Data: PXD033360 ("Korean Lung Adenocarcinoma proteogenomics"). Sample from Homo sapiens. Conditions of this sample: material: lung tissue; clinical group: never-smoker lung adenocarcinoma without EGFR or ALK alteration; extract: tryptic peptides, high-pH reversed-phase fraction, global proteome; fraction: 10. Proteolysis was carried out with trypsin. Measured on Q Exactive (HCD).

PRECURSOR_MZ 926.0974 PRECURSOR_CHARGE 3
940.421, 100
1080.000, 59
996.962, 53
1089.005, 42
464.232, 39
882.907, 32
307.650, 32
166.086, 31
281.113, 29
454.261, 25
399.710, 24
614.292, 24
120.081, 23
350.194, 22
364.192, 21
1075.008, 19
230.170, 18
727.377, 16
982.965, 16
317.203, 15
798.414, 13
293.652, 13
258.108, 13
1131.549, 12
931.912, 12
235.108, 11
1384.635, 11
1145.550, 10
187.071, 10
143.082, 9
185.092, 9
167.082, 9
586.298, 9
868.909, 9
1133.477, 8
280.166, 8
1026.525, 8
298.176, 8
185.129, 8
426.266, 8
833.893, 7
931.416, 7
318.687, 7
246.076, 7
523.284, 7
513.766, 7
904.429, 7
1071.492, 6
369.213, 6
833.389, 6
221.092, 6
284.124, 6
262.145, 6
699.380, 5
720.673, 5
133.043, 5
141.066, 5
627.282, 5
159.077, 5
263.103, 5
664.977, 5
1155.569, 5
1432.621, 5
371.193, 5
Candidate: [+229.1629]-SHC[+57.0215]IAEVENDEM[+15.9949]PADLPSLAADF [75%]; alternatively [+229.1629]-SHC[+57.0215]IAEVENDEMPADLP[+15.9949]SLAADF [10%]; alternatively [+229.1629]-SHC[+57.0215]IAEVENDEMP[+15.9949]ADLPSLAADF [10%]
The site of the modification is ambiguous.
Protein match: Albumin (ALB, P02768)
Location: 311-333
Organism: Homo sapiens
Assignments under the best match:
imm(F): 120.081
imm(C(cam)): 133.043
y1: 166.086
tag ion: 230.170
int. AAD: 258.108
y2-18: 263.103
int. LPS-18: 280.166
y2: 281.113
int. PAD: 284.124
int. LPS: 298.176
b3^2: 307.650
b1: 317.203
b4^2: 364.192
int. PSLA: 369.213
int. LAAD: 371.193
b5^2: 399.710
a2: 426.266
b2: 454.261
b6^2: 464.232
b7^2: 513.766
a3: 586.298
b3: 614.292
a4: 699.380
b4: 727.377
b5: 798.414
b7: 1026.525
b8: 1155.569
b10: 1384.635